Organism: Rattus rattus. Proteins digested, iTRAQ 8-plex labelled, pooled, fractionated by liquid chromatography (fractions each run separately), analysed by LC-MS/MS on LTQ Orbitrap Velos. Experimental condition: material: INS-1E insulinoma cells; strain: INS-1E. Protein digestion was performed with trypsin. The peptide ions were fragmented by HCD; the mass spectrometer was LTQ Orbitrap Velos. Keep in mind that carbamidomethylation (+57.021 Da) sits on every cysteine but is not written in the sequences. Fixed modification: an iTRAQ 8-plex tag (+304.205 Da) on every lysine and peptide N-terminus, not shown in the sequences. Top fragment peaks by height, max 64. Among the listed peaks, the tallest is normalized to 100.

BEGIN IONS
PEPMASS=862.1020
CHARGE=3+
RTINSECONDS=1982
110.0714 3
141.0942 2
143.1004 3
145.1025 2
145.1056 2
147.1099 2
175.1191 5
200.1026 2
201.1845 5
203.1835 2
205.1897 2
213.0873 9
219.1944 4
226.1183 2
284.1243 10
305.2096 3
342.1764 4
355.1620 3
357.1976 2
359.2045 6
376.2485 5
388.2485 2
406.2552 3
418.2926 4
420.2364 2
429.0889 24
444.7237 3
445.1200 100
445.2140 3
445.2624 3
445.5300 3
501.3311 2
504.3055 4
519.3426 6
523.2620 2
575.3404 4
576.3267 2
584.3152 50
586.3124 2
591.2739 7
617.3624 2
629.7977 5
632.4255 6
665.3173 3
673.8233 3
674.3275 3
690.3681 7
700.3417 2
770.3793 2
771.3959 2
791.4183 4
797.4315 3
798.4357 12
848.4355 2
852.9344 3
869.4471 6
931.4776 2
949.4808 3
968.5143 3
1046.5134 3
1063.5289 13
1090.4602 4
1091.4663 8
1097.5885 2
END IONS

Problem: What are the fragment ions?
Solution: [(584.3152, "y5"), (1063.5289, "b8"), (284.1243, "int PDA"), (690.3681, "b4"), (359.2045, "y3"), (869.4471, "y8"), (175.1191, "y1"), (376.2485, "b1"), (504.3055, "b2"), (791.4183, "b5"), (575.3404, "b3"), (342.1764, "y3-NH3"), (355.1620, "int PDAA"), (949.4808, "b7"), (968.5143, "y9"), (1046.5134, "b8-NH3"), (305.2096, "intact tag"), (770.3793, "y7"), (931.4776, "b7-H2O"), (848.4355, "b6"), (771.3959, "y7 isotope")]

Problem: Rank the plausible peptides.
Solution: AQADTGTNPDAAAQVVADPQPSR (prob. 99%)

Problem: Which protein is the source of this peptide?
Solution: GIPC PDZ domain containing family, member 3 (Gipc3, A0ABK0LNW2, Rattus norvegicus), residues 604 to 626.